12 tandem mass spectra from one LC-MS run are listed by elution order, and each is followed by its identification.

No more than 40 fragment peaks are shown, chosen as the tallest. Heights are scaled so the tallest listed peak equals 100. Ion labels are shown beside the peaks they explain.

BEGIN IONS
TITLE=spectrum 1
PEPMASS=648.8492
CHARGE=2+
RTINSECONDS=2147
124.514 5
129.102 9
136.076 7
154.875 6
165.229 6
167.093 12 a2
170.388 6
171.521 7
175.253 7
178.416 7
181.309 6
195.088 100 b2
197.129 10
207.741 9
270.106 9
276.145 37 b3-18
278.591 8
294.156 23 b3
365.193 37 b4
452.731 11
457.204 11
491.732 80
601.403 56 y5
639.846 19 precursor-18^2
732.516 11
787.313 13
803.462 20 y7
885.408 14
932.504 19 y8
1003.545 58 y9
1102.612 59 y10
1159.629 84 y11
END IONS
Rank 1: HGVAESDLTIVR, 0.99
Molecular formula: C55H93N17O19
Stretches of unproven order: S6-D7, L8-R12

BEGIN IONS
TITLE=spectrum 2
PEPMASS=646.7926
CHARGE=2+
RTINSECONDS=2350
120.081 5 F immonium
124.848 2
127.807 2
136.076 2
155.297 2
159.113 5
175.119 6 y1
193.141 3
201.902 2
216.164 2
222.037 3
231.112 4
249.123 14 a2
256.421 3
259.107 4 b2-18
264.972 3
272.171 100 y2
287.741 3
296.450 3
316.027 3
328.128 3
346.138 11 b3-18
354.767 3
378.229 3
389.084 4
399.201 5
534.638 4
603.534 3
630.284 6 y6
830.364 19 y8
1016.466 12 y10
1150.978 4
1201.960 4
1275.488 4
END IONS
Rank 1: EFSVAEGDADPR, 0.90
Molecular formula: C54H81N15O22
Stretches of unproven order: E1-F2, S3-V4, A5-E6, G7-D10

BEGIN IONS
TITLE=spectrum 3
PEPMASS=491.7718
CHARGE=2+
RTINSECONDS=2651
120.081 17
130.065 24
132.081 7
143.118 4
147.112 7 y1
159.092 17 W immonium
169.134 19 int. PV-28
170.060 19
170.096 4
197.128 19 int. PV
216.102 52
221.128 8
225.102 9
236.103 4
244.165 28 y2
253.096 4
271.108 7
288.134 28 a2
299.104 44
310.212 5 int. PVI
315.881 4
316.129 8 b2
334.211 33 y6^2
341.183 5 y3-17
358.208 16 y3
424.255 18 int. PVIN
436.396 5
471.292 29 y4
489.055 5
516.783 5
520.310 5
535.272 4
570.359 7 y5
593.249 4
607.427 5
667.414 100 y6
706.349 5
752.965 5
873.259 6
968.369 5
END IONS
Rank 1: WEPVINPK, 0.99
Molecular formula: C47H71N11O12
Stretches of unproven order: W1-E2

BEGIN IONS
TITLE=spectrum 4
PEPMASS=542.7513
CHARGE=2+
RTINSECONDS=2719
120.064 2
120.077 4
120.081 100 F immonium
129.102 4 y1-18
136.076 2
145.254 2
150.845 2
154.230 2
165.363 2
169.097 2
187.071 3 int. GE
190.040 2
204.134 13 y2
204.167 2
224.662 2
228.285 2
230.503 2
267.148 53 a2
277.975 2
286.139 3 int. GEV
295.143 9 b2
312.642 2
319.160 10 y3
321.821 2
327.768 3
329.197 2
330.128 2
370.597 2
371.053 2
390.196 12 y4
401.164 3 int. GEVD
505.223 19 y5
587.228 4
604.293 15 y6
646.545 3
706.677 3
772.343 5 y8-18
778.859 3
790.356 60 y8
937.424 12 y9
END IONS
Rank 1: FFGEVDADGK, 0.99
Molecular formula: C49H69N11O17
Stretches of unproven order: G3-E4, G9-K10

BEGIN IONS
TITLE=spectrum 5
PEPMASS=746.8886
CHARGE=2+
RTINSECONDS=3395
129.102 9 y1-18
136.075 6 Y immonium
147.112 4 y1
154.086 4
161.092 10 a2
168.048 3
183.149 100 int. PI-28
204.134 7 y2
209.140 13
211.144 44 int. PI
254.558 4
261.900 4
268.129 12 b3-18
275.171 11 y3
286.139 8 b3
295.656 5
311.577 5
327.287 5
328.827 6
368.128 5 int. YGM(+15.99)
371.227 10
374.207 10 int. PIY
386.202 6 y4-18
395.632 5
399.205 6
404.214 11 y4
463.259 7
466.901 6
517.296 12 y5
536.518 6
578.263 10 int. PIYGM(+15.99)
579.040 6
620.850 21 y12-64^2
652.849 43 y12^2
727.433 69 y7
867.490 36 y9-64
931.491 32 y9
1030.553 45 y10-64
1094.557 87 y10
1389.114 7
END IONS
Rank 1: TSPIYGM(+15.99)PILEAGK, 0.99
Molecular formula: C67H109N15O21S
Stretches of unproven order: T1-S2, G6-M7, P8-I9

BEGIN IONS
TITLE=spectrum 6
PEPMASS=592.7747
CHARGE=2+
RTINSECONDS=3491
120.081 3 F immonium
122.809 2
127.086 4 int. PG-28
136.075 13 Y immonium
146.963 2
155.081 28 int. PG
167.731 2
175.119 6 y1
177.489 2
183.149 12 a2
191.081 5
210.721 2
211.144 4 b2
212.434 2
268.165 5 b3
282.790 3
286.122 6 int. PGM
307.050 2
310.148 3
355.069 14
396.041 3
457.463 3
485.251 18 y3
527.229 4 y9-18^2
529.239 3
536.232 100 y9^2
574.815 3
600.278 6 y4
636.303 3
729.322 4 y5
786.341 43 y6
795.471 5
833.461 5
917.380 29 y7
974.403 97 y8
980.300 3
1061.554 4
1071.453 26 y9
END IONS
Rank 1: LPGMGEDFYR, 0.99
Molecular formula: C53H77N13O16S
Stretches of unproven order: F8-Y9

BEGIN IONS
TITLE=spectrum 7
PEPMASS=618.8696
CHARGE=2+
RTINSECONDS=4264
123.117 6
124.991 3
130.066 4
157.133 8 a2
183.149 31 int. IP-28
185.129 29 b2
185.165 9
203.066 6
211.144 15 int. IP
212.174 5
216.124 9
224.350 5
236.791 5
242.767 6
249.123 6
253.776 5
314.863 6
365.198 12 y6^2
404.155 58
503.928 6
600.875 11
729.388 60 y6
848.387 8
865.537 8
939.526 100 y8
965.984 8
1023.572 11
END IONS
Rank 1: IAIPIPEQLSR, 0.90
Molecular formula: C56H97N15O16
Stretches of unproven order: I1-A2, P4-I5, P6-R11

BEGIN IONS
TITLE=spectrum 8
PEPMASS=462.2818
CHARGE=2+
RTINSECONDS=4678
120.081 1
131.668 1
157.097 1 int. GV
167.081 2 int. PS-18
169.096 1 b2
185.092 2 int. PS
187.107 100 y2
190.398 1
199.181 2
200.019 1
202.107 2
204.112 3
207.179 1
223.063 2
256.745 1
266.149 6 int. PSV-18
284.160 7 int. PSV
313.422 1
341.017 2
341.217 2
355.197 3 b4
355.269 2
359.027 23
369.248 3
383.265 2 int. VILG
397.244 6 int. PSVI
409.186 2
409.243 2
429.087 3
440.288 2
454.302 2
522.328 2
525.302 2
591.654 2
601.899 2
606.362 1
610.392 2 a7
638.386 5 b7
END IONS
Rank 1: APSVILGVPA, 0.90
Molecular formula: C43H74N10O12
Stretches of unproven order: A1-P2, S3-V4, I5-G7, P9-A10

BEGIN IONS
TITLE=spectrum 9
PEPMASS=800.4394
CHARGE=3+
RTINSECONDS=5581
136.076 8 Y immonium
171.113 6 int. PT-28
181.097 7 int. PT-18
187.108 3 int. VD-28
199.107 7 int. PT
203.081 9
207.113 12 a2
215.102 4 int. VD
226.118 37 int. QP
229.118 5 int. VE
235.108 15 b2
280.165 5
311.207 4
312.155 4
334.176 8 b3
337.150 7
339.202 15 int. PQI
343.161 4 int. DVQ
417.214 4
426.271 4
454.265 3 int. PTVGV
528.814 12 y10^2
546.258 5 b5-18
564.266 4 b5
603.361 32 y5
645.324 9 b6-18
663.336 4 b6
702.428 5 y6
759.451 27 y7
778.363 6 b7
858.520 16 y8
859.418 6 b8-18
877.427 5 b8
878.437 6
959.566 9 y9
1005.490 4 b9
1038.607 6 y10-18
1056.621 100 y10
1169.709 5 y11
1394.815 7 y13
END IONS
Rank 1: AYVETVDVQPQIPTVGVPALFR, 0.99
Molecular formula: C111H175N27O32
Stretches of unproven order: A1-Y2, E4-T5, P10-Q11, P18-R22

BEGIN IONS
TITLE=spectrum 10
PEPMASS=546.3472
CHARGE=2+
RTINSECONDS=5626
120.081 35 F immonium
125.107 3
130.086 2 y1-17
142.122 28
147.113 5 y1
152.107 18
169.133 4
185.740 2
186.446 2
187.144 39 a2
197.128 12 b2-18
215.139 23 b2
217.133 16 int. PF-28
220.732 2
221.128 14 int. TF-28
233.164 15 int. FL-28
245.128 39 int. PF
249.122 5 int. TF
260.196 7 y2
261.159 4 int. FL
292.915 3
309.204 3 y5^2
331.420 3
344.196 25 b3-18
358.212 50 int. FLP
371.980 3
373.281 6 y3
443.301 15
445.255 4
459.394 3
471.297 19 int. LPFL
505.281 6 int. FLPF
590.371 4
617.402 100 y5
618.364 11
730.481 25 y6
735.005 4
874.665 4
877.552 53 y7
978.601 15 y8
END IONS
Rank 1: LTFLPFLLK, 0.99
Molecular formula: C57H90N10O11
Stretches of unproven order: P5-F6

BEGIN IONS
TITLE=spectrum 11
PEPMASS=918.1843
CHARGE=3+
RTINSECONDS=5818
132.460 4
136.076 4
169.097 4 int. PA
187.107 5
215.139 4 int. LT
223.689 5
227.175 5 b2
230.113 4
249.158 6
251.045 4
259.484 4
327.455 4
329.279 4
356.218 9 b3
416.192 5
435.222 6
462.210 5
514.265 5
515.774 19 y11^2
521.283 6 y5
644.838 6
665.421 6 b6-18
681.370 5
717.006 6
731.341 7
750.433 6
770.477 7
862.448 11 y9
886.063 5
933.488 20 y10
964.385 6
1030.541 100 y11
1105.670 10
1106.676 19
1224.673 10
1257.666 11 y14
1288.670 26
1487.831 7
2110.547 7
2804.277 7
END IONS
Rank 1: ILELLTLTTEPGTIGGLPAGGLNFGAAR, 0.90
Molecular formula: C124H206N32O38
Stretches of unproven order: L4-I14, G15-L17, G20-N23, F24-R28

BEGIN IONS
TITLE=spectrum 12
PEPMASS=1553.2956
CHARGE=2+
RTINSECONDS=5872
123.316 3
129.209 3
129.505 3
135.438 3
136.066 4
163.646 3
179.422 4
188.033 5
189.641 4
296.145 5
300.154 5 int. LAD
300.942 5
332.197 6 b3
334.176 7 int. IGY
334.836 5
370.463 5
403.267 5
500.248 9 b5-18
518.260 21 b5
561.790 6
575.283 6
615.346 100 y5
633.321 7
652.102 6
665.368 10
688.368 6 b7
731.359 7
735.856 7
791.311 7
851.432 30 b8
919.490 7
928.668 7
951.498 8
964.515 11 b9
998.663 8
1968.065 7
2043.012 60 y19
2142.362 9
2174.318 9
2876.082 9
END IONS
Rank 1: AFLADIGYLVPEGPDFAVTTANLDPEITR, 0.90
Molecular formula: C142H217N33O45
Stretches of unproven order: A1-L3, A4-D5, I6-G7, P11-D24, P25-R29

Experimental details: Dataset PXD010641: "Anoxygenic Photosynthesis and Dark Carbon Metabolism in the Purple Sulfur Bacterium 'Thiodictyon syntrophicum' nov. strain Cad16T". The origin of the sample is Candidatus Thiodictyon syntrophicum str. Cad16. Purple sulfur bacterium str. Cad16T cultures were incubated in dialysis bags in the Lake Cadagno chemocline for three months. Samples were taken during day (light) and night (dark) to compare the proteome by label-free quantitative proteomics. Recorded for this sample: strain: Cad16T; genome: GCA_002813775.1; material: cells from in situ dialysis bag culture; medium: autotrophic Pfennig's medium II; setting: Lake Cadagno chemocline, in situ. The peptides come from proteins digested with trypsin. Which instrument and fragmentation? Q Exactive and HCD.